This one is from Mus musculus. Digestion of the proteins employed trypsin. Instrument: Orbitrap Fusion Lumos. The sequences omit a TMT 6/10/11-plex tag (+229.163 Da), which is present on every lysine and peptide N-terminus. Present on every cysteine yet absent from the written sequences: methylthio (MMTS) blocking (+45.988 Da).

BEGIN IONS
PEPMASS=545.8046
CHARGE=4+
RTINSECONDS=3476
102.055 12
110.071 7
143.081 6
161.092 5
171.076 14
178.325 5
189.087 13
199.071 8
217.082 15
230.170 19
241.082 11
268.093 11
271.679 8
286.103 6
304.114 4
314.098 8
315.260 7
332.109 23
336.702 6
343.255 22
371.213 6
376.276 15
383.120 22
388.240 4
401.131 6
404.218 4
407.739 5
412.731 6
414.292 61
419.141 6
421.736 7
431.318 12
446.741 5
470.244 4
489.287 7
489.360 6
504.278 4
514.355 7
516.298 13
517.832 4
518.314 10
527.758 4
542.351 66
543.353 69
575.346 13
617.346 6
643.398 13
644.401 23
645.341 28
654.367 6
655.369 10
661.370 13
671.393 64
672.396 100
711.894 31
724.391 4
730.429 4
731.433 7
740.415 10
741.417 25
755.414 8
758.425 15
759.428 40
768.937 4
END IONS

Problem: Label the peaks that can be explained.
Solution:
- y1, 376.276
- y2, 489.360
- y6++, 517.832
- y7++, 575.346
- y9++, 661.370
- y10++, 711.894
- b2, 388.240
- b3, 516.298
- b4, 645.341
- b5, 758.425
- y11-H2O++, 759.428
- b5-H2O, 740.415
- a4, 617.346
- a5, 730.429
- immonium E, 102.055
- whole tag, 230.170

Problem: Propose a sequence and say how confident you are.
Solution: GTQEITGDDRFELIK - high

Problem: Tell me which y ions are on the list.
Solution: y1, y2, y6, y7, y9 and y10.

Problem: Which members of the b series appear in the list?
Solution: b2, b3, b4 and b5.

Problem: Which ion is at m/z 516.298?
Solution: m/z 516.298: b3, the first 3 residues (GTQ), charge 1+.

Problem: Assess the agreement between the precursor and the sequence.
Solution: The mass error is +0.1 ppm, as the calculated m/z is 545.8045.